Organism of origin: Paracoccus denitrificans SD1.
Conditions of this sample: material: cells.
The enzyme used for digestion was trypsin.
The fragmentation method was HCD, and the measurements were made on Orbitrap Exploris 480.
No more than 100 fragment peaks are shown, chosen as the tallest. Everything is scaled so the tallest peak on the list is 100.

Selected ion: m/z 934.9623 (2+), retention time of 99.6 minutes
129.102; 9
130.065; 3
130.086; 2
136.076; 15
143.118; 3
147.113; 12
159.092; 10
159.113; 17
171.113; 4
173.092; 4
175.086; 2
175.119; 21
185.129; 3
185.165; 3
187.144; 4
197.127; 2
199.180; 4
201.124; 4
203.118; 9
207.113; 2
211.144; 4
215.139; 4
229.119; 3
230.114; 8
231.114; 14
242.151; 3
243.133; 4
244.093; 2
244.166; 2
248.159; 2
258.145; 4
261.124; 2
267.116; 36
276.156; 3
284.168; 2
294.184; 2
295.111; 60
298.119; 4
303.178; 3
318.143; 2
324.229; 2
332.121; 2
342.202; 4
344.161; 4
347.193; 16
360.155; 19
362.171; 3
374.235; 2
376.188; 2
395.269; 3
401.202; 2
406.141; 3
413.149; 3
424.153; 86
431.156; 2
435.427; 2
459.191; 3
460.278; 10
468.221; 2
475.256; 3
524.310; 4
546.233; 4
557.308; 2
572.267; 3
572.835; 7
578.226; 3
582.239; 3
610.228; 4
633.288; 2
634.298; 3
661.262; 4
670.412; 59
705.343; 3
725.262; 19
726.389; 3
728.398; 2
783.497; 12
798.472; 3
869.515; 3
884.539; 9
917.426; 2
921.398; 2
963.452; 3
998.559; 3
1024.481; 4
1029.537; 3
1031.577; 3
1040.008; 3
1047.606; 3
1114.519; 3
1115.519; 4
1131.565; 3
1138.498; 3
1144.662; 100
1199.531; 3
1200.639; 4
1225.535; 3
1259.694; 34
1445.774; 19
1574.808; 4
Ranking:
* M[+15.9949]FEWDPYTLPIIAEK: 0.99
Modifications: oxidation on M1 | Monoisotopic mass: 1867.9066 Da | Mass error: +1.8 ppm | Cleavages seen: 12 of 14 | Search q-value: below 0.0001 | Species: Paracoccus denitrificans | Precursor neutral mass: 1867.910 Da | Residues the ladder does not order: M1-F2, P10-I11
Assignments:
y1+ 147.113
y2+ 276.156
y3+ 347.193
y4+ 460.278
y6+ 670.412
y7+ 783.497
y8+ 884.539
y9+ 1047.606
y9++ 524.310
y10+ 1144.662
y10++ 572.835
y11+ 1259.694
y12+ 1445.774
y13+ 1574.808
b2+ 295.111
b3+ 424.153
b4+ 610.228
b5+ 725.262
y1-H2O+ 129.102
y1-NH3+ 130.086
y2-H2O+ 258.145
b2-CH4SO+ 231.114
b3-CH4SO+ 360.155
b3-H2O+ 406.141
b4-CH4SO+ 546.233
b5-CH4SO+ 661.262
a2+ 267.116
a4+ 582.239
int(IA) 185.129
int(TL-CO) 187.144
int(TL-H2O) 197.127
int(LP) 211.144
int(TL) 215.139
int(PY) 261.124
int(LPI) 324.229
int(PYT-H2O) 344.161
int(PYT) 362.171
int(EWD) 431.156
int(PYTL) 475.256
int(FEWD) 578.226
immonium Y 136.076
immonium W 159.092